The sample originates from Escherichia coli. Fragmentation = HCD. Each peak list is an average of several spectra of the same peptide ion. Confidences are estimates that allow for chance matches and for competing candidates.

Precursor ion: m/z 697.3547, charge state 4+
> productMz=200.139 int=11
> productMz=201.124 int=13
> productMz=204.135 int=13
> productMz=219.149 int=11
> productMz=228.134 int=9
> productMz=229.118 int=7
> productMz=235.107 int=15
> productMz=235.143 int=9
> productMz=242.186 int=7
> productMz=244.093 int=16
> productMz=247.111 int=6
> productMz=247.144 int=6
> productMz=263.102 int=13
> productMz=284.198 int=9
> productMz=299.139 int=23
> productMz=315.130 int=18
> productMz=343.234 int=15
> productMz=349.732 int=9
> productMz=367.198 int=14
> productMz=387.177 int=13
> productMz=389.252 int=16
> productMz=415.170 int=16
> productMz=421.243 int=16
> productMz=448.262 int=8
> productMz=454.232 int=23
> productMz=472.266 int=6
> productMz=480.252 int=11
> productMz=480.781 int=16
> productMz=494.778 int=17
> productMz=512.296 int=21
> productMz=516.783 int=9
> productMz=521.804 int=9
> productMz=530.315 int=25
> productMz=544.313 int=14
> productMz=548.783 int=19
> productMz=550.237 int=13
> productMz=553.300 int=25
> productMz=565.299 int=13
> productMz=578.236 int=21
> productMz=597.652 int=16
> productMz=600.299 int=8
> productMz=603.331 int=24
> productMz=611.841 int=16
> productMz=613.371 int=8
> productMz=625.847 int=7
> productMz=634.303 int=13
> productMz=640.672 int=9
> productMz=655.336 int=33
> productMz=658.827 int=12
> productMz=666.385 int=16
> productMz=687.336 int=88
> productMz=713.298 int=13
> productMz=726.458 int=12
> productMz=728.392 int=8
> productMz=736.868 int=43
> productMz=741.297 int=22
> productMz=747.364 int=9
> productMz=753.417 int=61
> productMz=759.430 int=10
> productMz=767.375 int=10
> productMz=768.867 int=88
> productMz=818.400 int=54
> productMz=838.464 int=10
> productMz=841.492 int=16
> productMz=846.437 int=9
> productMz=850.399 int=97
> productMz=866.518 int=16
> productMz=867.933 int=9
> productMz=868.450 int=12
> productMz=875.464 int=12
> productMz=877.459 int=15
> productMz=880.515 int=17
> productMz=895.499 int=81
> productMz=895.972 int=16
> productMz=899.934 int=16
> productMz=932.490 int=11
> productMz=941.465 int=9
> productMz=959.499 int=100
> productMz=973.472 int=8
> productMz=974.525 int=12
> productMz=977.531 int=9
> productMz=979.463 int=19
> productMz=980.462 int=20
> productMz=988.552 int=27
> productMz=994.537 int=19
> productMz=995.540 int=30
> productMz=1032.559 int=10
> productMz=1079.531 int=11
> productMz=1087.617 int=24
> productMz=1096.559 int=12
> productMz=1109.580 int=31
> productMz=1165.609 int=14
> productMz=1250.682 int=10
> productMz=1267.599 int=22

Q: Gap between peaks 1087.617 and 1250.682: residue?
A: gap=163.065; residue=tyrosine (Y); residue mass=163.063

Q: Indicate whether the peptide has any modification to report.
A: Yes, the following: oxidation on M18.

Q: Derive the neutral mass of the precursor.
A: That works out to 2785.390 Da: (m/z − 1.00728) × 4.

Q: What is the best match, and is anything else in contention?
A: LKKENIDFVYYGGYHPEM[+15.9949]GQILR (confident)

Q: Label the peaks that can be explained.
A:
b2 242.186
int(GGYH) 415.170
b7(2+) 421.243
y8(2+) 480.252
b8(2+) 494.778
y9-64(2+) 516.783
b9(2+) 544.313
y9(2+) 548.783
y15(3+) 600.299
b5 613.371
b10(2+) 625.847
y12-64(2+) 655.336
y11(2+) 658.827
y12(2+) 687.336
b6 726.458
y13-64(2+) 736.868
y13(2+) 768.867
y14-64(2+) 818.400
y14(2+) 850.399
y15-64(2+) 867.933
y8-64 895.499
y15(2+) 899.934
y16-64(2+) 941.465
y8 959.499
y16(2+) 973.472
b8 988.552
y9-64 1032.559
y9-17 1079.531
b9 1087.617
y9 1096.559
b10 1250.682

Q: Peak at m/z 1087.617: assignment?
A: At m/z 1087.617: b9, corresponding to the first 9 residues (LKKENIDFV), charge 1+.

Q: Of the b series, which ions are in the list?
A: b2, b5, b6, b7, b8, b9 and b10.

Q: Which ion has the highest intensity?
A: Peak at m/z 959.499, assigned y8: the last 8 residues (PEMGQILR), charge 1+.

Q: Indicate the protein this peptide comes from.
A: Leu/Ile/Val-binding protein (livJ, P0AD96), residues 212 to 234.